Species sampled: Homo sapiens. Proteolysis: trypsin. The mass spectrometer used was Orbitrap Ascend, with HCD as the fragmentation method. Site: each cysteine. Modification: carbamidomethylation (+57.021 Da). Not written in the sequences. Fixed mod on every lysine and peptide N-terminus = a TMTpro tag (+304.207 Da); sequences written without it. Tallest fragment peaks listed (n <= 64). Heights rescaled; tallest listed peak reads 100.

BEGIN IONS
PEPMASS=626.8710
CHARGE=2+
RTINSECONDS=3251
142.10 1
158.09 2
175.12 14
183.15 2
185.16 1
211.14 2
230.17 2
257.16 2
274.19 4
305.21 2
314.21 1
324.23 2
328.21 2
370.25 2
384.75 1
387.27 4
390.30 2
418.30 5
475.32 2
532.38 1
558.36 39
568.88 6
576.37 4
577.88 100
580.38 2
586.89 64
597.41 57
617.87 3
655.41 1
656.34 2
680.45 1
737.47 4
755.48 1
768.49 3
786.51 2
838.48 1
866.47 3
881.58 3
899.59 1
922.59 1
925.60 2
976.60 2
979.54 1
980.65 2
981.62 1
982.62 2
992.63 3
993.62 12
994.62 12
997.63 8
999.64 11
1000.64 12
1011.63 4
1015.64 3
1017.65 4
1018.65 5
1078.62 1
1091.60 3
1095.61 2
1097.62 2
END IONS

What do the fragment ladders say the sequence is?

Given a precursor m/z of 626.8710 and a charge of 2+, the neutral mass equals 1251.727 Da.

y ladder, read from the C-terminal end, beginning with water plus a proton (19.018):
y1 175.12: +156.10 = R
y2 274.19: +99.07 = V
y3 387.27: +113.08 = L/I
y5 597.41: +210.14 = a mass that would fit L/I + P
Intact peptide (MH+) less the final y ion: 655.32 = residues not identified by this step

The b ions, taken from the N-terminus, build up from a proton (1.007):
b1 418.30: +417.29 = L/I with the terminal +304.21
b2 475.32: +57.02 = G
b3 656.34: +181.02 = T(+79.97)
b5 866.47: +210.13 = a mass that would fit L/I + P
b7 1078.62: +212.15 = a mass that would fit L/I + V
Subtract the last b ion from the whole peptide (MH+, less water): 156.10 = R

These steps get as far as LGT[Phospho][210.13 Da]LVR, leaving the gaps open. Any L could be I.

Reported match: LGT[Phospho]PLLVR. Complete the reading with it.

210.13: PL, 210.137 by calculation
The whole peptide comes to 1251.728 Da, against 1251.727 measured.

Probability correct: 0.99
What each peak is:
mz,ion
175.12,y_1
274.19,y_2
387.27,y_3
597.41,y_5
418.30,b_1
475.32,b_2
656.34,b_3
866.47,b_5
1078.62,b_7
158.09,y_1-NH3
257.16,y_2-NH3
370.25,y_3-NH3
580.38,y_5-NH3
680.45,y_6-H3PO4
737.47,y_7-H3PO4
558.36,b_3-H3PO4
655.41,b_4-H3PO4
768.49,b_5-H3PO4
881.58,b_6-H3PO4
980.65,b_7-H3PO4
390.30,a_1
838.48,a_5
577.88,p-H3PO4^2
617.87,p-H2O^2
183.15,int(PL-CO)
211.14,int(PL)
324.23,int(PLL)
305.21,tag ion